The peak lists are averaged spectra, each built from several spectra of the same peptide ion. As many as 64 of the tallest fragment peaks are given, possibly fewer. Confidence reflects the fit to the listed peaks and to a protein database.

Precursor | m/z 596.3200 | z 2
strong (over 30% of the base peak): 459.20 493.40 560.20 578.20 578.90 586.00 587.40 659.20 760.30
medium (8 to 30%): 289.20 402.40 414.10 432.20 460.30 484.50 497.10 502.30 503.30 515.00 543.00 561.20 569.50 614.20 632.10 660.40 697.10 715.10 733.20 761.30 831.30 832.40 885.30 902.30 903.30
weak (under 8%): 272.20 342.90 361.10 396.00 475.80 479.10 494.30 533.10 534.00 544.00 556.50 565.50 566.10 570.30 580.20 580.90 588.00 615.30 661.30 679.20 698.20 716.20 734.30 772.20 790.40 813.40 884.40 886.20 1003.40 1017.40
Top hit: TSTAATVTGINR
Probability: 0.99
Modifications: none; Molecular formula: C48H86N16O19; Share of listed intensity explained: 52%; Protein's organism: Escherichia coli; Residues whose order the peaks leave open: T1-S2, G9-N11
Fragment ions:
y5: 560.20
y4: 459.20
y7: 760.30
prec-H2O++: 587.40
y6: 659.20
y8: 831.30
b7-H2O: 614.20
y5 M+1: 561.20
y7 M+1: 761.30
b8: 733.20
y4 M+1: 460.30
b7: 632.10
y9: 902.30
b5-H2O: 414.10
b5: 432.20
b6-H2O: 515.00
b10-H2O or y9-NH3: 885.30
y8 M+1: 832.40
y10++: 502.30
b6: 533.10
y8-H2O: 813.40
b7-H2O M+1: 615.30
y10: 1003.40
b9-H2O: 772.20
b4: 361.10
y9-H2O: 884.40
b11: 1017.40
b8 M+1: 734.30
b6 M+1: 534.00

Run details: Species: Escherichia coli. The method of fragmentation was CID. MS2 resolution: low (0.5 m/z tolerance).